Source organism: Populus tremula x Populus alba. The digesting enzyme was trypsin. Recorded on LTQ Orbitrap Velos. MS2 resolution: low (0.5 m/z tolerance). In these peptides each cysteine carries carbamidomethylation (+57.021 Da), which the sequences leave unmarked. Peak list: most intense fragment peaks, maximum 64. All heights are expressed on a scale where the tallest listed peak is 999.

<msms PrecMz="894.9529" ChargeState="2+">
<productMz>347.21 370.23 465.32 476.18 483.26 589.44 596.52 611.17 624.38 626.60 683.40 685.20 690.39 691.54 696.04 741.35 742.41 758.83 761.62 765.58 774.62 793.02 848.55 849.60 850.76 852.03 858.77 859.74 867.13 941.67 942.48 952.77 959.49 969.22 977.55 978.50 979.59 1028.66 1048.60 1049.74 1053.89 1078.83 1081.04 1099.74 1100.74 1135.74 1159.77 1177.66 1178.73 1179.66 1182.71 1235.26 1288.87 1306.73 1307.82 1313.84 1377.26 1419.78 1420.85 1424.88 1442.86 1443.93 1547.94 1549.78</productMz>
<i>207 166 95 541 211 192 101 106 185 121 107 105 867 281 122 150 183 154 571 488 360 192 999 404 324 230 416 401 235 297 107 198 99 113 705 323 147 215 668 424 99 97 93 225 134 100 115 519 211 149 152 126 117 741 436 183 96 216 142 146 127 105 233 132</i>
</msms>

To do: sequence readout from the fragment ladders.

The precursor ion (m/z 894.9529, charge 2+) has a neutral mass of 1787.891 Da.

Beginning at water plus a proton (19.018), read the y ions from the C-terminus:
y 347.21: +328.19 = a gap that this step does not resolve
y 476.18: +128.97 = E
y 589.44: +113.26 = L/I
y 690.39: +100.95 = T
y 761.62: +71.23 = A
y 848.55: +86.93 = S
y 977.55: +129.00 = E
y 1048.60: +71.05 = A
y 1177.66: +129.06 = E
y 1306.73: +129.07 = E
y 1419.78: +113.05 = L/I
y 1547.94: +128.16 = K/Q
Intact peptide (MH+) less the final y ion: 240.96 = possibly K/Q + L/I

For the b series, read from the N-terminus and start from a proton (1.007):
b 370.23: +369.22 = a gap that this step does not resolve
b 483.26: +113.03 = L/I
b 741.35: +258.09 = a gap consistent with E + E
b 941.67: +200.32 = possibly A + E, or L/I + S, or T + V
b 1028.66: +86.99 = S
b 1099.74: +71.08 = A
b 1313.84: +214.10 = possibly D + V, or L/I + T
b 1442.86: +129.02 = E
Difference between MH+ less water and the last b ion: 328.03 = a gap that this step does not resolve

From these steps alone: <gap 240.96>(K/Q)LEEAESATLE<gap 328.19>. Mass does not tell L from I, so L stands for either.

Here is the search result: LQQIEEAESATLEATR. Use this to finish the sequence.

240.96 Da is LQ, whose residues add up to 241.143.
328.19 Da is ATR, whose residues add up to 328.186.
Whole peptide: calculated 1787.890 Da, measured 1787.891.

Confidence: very high, 99%
Ion assignments: y8 at 848.55, y6 at 690.39, y12 at 1306.73, y9 at 977.55, y10 at 1048.60, y7 at 761.62, y4 at 476.18, y11 at 1177.66, y12 M+1 at 1307.82, y10 M+1 at 1049.74, y8 M+1 at 849.60, y14++ at 774.62, y9 M+1 at 978.50, b8 at 941.67, y6 M+1 at 691.54, y14 at 1547.94, b10 at 1099.74, y13 at 1419.78, b9 at 1028.66, b4 at 483.26, y11 M+1 at 1178.73, y3 at 347.21, y5 at 589.44, b12 at 1313.84, b3 at 370.23, b11-H2O at 1182.71, b6 at 741.35, b13-H2O at 1424.88, y13 M+1 at 1420.85, b10 M+1 at 1100.74, b13 at 1442.86, b8 M+1 at 942.48, b13 M+1 at 1443.93, y9-H2O at 959.49, b4-H2O at 465.32